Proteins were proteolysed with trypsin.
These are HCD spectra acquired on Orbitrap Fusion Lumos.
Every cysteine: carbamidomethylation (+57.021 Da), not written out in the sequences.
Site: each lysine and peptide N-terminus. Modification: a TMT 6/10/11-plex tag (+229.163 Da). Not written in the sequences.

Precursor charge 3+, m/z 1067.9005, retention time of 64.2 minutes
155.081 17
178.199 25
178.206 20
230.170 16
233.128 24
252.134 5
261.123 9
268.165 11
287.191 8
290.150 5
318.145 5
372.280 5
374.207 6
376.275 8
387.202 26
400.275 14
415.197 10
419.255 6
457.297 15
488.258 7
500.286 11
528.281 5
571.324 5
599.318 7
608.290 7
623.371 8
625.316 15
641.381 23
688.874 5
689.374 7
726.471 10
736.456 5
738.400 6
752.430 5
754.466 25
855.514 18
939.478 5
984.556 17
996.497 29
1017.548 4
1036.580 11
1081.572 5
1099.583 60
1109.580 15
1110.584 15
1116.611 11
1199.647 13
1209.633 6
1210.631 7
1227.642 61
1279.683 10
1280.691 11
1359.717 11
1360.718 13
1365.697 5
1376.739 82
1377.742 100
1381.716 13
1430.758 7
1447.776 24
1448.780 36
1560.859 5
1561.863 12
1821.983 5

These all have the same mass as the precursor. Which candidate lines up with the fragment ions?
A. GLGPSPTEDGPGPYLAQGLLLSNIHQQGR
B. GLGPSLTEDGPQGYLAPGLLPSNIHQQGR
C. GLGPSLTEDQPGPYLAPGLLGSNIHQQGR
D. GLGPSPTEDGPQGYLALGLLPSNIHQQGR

GLGPSLTEDQPGPYLAPGLLGSNIHQQGR, option C.

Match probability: 99%
Fragment ions: 155.08 int(GP), 230.17 whole tag, 233.13 int(PY-CO), 252.13 int(PGP), 261.12 int(PY), 268.17 int(LGP), 287.19 b1, 318.15 int(GPY), 372.28 a2, 374.21 int(PYL), 400.28 b2, 415.20 int(PGPY), 457.30 b3, 488.26 y4, 528.28 int(PGPYL), 599.32 int(PGPYLA), 608.29 y5-NH3, 623.37 b5-H2O, 625.32 y5, 641.38 b5, 688.87 y13++, 689.37 y13++ isotope, 726.47 a6, 736.46 b6-H2O, 738.40 y6, 754.47 b6, 855.51 b7, 939.48 y8, 984.56 b8, 996.50 y9, 1081.57 b9-H2O, 1099.58 b9, 1109.58 y10, 1110.58 y10 isotope, 1199.65 a10, 1209.63 b10-H2O, 1210.63 b10-H2O isotope, 1227.64 b10, 1279.68 y12, 1280.69 y12 isotope, 1359.72 y13-NH3, 1360.72 y13-NH3 isotope, 1376.74 y13, 1377.74 y13 isotope, 1381.72 b12, 1430.76 y14-NH3, 1447.78 y14, 1448.78 y14 isotope, 1560.86 y15